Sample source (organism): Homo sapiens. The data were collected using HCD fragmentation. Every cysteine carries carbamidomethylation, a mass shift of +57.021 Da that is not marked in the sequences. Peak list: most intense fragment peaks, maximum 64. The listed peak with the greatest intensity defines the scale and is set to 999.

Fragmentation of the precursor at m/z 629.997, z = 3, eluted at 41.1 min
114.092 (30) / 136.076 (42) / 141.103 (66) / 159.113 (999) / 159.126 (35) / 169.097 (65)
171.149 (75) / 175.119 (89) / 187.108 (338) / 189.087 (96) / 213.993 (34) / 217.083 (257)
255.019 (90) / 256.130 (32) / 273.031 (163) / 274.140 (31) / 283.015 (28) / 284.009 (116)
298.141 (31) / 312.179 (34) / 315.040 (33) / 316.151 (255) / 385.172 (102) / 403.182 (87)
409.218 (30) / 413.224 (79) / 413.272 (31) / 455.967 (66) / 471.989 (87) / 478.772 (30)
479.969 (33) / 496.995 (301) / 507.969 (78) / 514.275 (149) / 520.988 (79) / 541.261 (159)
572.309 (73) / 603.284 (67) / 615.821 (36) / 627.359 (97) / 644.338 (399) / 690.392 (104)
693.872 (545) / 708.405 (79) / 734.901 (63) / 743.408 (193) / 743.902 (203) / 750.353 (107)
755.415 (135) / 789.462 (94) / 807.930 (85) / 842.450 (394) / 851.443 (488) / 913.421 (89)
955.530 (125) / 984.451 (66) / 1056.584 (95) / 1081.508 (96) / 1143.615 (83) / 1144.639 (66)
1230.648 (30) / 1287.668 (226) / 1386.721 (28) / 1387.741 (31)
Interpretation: SVSEVVGSSTLSQLTTHR
Certainty: 99%
Also possible: none in contention
Bonds covered: 16 of 17; Taxon: Homo sapiens; Measured neutral mass: 1886.969 Da
Fragment ions: a2 at 159.113, y13++ at 693.872, y16++ at 851.443, y12++ at 644.338, y7 at 842.450, b2 at 187.108, int. SE at 217.083, int. VSE at 316.151, y12 at 1287.668, y14++ at 743.408, y4 at 514.275, y6 at 755.415, y8 at 955.530, b4-H2O at 385.172, y5 at 627.359, int. ST at 189.087, y9 at 1056.584, y1 at 175.119, b4 at 403.182, y15++ at 807.930, y10 at 1143.615, y3 at 413.224, y10++ at 572.309, b2-H2O at 169.097, y11++ at 615.821, y2 at 312.179, b3-H2O at 256.130, b3 at 274.140, int. VSE-H2O at 298.141, y11 at 1230.648